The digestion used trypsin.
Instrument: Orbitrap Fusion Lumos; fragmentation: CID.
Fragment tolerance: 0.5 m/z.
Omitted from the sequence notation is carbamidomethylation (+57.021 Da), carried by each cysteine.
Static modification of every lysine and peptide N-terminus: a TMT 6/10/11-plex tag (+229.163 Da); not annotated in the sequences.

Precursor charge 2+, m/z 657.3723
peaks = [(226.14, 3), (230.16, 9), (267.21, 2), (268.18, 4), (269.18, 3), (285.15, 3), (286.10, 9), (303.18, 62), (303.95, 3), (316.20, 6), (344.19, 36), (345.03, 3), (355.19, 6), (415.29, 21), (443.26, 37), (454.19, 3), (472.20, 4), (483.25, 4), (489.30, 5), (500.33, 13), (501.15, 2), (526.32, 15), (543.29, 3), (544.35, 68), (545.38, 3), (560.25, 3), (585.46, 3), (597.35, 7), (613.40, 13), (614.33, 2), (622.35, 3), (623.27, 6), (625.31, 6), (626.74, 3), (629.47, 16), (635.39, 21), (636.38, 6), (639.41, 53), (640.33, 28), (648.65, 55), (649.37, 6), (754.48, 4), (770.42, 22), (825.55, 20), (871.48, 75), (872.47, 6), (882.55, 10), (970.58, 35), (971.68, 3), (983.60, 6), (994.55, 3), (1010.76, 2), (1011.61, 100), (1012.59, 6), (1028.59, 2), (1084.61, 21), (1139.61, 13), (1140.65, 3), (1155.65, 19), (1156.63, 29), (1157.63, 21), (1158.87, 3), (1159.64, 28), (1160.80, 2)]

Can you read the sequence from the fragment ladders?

Precursor m/z = 657.3723, charge = 2+, neutral mass = 1312.730 Da.

y series (read from the C-terminus; start 19.018, water plus a proton):
y2 303.18: +284.16 = possibly F + H, or H + M(+15.99), or Q + R (order not shown)
y ion 489.30: +186.12 = possibly W, or A + D, or E + G, or S + V (order not shown)
y ion 560.25: +70.95 = A
y ion 770.42: +210.17 = possibly L/I + P (order not shown)
y ion 871.48: +101.06 = T
y ion 970.58: +99.10 = V
Gap between the last y ion and the whole peptide (MH+): 343.16 = N with the terminal +229.16

The b ladder begins at 1.007 (a proton) and is read from the N-terminus:
b1 344.19: +343.18 = N with the terminal +229.16
b2 443.26: +99.07 = V
b3 544.35: +101.09 = T
b5 754.48: +210.13 = possibly L/I + P (order not shown)
b6 825.55: +71.07 = A
b7 882.55: +57.00 = G
b8 1011.61: +129.06 = E
b9 1139.61: +128.00 = Q
MH+ - H2O - last b ion: 156.12 = R

These steps get as far as NVT<210.13>AGEQR, leaving the gaps open.

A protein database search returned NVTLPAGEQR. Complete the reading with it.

210.13 = LP (calculated 210.137)
Whole peptide: calculated 1312.730 Da, measured 1312.730.

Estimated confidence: 99%
Explained peaks:
285.15 → y2-H2O
286.10 → y2-NH3
303.18 → y2
316.20 → a1
344.19 → b1
415.29 → a2
443.26 → b2
472.20 → y4-NH3
489.30 → y4
526.32 → b3-H2O
543.29 → y5-NH3
544.35 → b3
545.38 → b3 13C
560.25 → y5
629.47 → a4
639.41 → b4-H2O
640.33 → b4-H2O 13C
648.65 → precursor-H2O++
754.48 → b5
770.42 → y7
825.55 → b6
871.48 → y8
872.47 → y8 13C
882.55 → b7
970.58 → y9
971.68 → y9 13C
983.60 → a8
994.55 → b8-NH3
1011.61 → b8
1012.59 → b8 13C
1139.61 → b9
1140.65 → b9 13C